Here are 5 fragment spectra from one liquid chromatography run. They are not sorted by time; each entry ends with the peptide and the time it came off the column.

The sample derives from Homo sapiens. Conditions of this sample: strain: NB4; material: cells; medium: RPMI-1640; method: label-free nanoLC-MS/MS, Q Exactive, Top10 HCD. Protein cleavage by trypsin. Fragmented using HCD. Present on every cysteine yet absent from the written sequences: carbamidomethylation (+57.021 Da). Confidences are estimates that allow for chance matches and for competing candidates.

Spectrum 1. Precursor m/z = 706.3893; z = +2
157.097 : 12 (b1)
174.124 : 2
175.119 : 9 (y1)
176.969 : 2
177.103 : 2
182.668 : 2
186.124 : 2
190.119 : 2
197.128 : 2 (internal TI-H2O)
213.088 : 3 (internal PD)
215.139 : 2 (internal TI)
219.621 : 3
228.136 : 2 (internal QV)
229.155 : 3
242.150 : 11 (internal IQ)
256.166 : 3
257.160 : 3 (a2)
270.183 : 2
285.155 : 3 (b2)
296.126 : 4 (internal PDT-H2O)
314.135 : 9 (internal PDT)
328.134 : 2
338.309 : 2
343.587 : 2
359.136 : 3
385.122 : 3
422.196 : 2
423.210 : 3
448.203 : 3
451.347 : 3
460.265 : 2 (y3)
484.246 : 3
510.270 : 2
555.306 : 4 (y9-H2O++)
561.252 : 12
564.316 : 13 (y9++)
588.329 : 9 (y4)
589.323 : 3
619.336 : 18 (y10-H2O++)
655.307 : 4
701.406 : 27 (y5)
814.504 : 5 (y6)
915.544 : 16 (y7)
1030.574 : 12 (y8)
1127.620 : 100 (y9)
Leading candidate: [Carbamyl]-IQPDTIIQVWR
Confidence: 99%
Runners-up: none in contention
Eluted at 110.3 min

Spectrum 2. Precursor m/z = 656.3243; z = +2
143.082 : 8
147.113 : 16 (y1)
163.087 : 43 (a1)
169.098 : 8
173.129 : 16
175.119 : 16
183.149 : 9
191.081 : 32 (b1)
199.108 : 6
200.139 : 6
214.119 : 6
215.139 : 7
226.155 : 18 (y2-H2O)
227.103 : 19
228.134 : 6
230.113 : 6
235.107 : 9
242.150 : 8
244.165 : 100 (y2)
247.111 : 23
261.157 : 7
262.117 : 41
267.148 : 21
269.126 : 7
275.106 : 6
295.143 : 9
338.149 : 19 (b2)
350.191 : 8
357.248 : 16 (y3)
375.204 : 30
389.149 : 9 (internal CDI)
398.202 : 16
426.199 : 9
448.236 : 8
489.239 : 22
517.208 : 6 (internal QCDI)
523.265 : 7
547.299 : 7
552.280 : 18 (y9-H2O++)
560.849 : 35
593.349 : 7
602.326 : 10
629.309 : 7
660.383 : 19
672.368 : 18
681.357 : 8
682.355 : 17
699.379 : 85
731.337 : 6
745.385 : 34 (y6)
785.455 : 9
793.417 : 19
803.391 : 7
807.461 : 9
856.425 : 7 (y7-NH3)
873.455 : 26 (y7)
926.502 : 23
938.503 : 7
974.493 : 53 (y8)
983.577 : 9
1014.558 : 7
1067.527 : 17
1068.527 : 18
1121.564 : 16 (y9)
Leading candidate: [Carbamyl]-FFTQCDILPK
Confidence: 99%
Runners-up: none in contention
Eluted at 105.9 min

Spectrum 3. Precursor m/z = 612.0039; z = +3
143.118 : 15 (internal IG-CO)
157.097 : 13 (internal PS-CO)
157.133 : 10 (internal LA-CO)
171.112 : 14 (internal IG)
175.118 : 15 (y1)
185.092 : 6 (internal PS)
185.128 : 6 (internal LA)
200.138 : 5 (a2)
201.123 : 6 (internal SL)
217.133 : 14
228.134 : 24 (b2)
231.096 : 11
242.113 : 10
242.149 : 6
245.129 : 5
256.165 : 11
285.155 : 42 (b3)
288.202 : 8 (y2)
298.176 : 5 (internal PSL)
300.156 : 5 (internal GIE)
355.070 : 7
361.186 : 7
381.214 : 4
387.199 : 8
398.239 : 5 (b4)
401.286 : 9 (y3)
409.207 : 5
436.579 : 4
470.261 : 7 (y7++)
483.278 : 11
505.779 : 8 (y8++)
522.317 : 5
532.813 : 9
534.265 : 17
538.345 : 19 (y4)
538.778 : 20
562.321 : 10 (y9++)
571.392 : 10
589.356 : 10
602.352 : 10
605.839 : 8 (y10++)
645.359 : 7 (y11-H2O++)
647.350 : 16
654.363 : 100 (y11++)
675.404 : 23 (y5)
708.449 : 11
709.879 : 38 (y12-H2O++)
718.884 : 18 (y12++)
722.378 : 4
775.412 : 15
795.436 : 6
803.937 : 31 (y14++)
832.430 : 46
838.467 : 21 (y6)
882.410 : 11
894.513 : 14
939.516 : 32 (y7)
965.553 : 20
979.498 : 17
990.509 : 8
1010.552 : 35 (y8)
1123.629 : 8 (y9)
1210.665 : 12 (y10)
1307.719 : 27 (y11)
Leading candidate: [Carbamyl]-AIGIEPSLATYHHIIR
Confidence: 99%
Runners-up: none in contention
Eluted at 77.1 min

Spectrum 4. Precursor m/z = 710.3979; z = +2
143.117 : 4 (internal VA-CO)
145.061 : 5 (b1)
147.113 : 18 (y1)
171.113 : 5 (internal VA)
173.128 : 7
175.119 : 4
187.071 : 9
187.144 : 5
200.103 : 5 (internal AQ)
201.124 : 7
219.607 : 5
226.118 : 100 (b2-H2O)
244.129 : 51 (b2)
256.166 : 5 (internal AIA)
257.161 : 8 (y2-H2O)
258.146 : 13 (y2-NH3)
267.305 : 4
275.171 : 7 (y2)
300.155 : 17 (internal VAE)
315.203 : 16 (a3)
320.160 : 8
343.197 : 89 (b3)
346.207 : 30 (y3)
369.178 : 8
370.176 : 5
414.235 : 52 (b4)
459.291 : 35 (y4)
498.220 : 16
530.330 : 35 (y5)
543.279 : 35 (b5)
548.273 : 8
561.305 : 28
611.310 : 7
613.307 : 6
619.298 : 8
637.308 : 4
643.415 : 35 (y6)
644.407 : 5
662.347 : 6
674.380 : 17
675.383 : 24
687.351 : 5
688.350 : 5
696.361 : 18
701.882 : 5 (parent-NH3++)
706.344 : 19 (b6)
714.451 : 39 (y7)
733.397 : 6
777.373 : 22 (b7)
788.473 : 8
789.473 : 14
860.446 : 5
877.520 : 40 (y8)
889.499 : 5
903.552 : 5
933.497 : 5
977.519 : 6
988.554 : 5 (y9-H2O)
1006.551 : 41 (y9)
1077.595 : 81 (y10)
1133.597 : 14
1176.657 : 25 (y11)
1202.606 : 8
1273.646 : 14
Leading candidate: [Carbamyl]-TVVAEYAIALAQK
Confidence: 99%
Runners-up: none in contention
Eluted at 112.0 min

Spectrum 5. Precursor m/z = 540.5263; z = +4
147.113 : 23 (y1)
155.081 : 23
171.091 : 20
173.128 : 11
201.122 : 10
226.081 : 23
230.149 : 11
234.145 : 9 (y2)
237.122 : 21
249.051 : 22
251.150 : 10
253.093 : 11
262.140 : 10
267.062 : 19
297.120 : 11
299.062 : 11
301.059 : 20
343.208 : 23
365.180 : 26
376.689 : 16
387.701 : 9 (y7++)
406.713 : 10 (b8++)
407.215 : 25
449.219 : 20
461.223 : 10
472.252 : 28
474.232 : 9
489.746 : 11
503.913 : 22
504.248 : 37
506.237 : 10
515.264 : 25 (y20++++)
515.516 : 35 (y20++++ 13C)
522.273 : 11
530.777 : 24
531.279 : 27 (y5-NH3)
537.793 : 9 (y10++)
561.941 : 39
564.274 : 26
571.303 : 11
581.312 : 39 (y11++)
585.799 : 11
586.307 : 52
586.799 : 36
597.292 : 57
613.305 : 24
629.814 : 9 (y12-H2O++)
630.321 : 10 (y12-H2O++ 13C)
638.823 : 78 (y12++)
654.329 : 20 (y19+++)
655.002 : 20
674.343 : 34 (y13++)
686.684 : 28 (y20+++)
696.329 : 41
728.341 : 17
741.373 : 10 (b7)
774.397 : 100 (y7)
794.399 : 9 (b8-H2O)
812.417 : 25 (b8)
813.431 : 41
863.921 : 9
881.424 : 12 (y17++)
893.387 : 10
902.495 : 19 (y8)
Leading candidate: TPAKVEDAADSATKPENLSSK
Confidence: 99%
Runners-up: none in contention
Eluted at 39.8 min